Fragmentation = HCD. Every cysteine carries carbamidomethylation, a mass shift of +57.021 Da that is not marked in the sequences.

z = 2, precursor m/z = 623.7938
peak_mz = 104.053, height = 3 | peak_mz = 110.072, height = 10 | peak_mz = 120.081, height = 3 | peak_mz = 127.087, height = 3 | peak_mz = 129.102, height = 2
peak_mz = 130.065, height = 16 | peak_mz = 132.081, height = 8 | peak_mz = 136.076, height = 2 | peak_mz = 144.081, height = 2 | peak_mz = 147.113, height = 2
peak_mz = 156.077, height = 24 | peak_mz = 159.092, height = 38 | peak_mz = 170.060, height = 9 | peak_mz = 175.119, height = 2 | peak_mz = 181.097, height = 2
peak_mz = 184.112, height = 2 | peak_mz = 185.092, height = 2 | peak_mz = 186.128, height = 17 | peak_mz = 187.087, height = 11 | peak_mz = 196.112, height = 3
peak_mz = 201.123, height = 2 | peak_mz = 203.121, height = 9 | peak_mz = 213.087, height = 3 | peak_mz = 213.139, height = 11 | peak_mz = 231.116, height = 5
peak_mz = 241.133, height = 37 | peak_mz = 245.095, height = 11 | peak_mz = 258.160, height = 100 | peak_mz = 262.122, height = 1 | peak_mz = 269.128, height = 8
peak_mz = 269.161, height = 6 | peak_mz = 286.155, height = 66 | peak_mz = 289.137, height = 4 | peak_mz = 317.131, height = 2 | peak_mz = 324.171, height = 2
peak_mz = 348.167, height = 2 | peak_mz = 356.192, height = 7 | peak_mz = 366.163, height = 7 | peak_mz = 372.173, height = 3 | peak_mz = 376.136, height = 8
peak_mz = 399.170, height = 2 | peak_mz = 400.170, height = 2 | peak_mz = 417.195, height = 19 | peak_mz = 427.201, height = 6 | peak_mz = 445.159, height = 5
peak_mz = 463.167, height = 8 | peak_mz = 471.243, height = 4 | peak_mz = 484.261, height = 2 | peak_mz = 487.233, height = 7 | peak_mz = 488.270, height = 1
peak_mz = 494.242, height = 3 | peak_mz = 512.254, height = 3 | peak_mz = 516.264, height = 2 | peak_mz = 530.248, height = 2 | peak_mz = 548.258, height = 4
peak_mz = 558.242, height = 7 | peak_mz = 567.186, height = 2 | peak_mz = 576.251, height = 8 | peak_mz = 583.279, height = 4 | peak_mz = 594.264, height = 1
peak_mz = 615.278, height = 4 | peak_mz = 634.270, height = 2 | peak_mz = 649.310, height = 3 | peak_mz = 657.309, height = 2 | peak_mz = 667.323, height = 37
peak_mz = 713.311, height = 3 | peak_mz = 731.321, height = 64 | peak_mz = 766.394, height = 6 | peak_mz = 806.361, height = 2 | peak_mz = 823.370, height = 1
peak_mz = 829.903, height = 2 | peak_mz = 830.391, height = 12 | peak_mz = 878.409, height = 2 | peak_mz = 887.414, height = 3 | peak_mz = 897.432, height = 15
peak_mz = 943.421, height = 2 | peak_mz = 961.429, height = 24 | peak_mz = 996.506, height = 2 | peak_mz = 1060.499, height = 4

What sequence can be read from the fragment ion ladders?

Given a precursor m/z of 623.7938 and a charge of 2+, the neutral mass equals 1245.573 Da.

Take water plus a proton (19.018) as the start and read the y series from the C-terminus:
y1 156.077: +137.059 = H
y2 269.161: +113.084 = L/I
y3 356.192: +87.031 = S
y4 487.233: +131.041 = M
y5 634.270: +147.037 = M(+15.99)
y6 731.321: +97.051 = P
y7 830.391: +99.070 = V
y8 961.429: +131.038 = M
y9 1060.499: +99.070 = V
Taking the last y ion from MH+ leaves 186.08 = W

b series, read from the N-terminus, starting from a proton (1.007):
b2 286.155: +285.148 = a gap that may be E + R, or V + W (this step gives no order)
b3 417.195: +131.040 = M
b4 516.264: +99.069 = V

So the match is WVMVPM[Oxidation]MSLH, and its mass works out to 1245.571 Da. The mass differences alone cannot distinguish L from I.

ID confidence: 95%
Fragment assignments: M immonium = 104.05 | H immonium = 110.07 | y1 = 156.08 | W immonium = 159.09 | internal-SL = 201.12 | internal-VM-CO = 203.12 | internal-VM = 231.12 | internal-PM[Oxidation] = 245.10 | a2 = 258.16 | y2 = 269.16 | b2 = 286.16 | y3 = 356.19 | y6(2+) = 366.16 | internal-PM[Oxidation]M = 376.14 | b3 = 417.20 | internal-PM[Oxidation]MS = 463.17 | y4 = 487.23 | a4 = 488.27 | b4 = 516.26 | internal-PM[Oxidation]MSL = 576.25 | parent-NH3(2+) = 615.28 | y5 = 634.27 | y6-CH4SO = 667.32 | y6-H2O = 713.31 | y6 = 731.32 | y7-CH4SO = 766.39 | y7 = 830.39 | y8-CH4SO = 897.43 | y8-H2O = 943.42 | y8 = 961.43 | y9-CH4SO = 996.51 | y9 = 1060.50